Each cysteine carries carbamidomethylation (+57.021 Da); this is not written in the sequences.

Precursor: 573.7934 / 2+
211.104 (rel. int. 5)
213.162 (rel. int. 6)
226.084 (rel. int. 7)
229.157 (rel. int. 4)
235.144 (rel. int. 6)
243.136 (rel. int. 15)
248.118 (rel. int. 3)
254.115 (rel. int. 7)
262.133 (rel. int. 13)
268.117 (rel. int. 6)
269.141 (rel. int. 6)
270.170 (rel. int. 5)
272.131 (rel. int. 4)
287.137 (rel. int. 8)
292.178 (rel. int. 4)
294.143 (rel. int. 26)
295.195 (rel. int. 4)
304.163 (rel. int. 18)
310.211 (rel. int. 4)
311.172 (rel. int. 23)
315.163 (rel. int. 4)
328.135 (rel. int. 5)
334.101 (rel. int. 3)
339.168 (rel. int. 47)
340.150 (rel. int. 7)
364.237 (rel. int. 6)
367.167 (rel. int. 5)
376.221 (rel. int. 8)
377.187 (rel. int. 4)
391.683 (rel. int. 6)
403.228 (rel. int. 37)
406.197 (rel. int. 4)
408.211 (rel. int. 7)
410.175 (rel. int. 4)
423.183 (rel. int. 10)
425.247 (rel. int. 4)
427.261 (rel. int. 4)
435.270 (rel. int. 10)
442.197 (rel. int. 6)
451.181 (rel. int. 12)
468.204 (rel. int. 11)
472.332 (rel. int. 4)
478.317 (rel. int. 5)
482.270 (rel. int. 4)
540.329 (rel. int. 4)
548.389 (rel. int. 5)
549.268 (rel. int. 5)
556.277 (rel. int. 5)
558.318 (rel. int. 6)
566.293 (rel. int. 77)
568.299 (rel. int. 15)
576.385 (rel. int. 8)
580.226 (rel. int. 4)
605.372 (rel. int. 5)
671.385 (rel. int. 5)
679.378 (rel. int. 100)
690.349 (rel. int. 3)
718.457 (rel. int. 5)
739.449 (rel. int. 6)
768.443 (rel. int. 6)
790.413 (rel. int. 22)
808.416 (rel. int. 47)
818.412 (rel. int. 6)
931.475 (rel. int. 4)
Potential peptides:
* (-17.03)-QNLELYVER [99%]
Modified residues: cyclisation to pyroglutamate on the N-terminus
Monoisotopic mass: 1145.5717 Da
Bonds covered: 6 of 8
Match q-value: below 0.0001
Annotation:
b2 226.08
int(LE) 243.14
y2-NH3 287.14
y2 304.16
a3 311.17
b3 339.17
int(LYV) 376.22
y3 403.23
int(ELY) 406.20
b4-NH3 451.18
b4 468.20
y4-NH3 549.27
y4 566.29
y5 679.38
y6-H2O 790.41
y6 808.42

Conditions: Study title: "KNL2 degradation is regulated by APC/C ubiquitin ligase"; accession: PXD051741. The sample comes from Arabidopsis thaliana. Sample details: extract: IgG bead affinity purification, in-gel tryptic digest. The proteins were cleaved with trypsin. Spectrometer: maXis.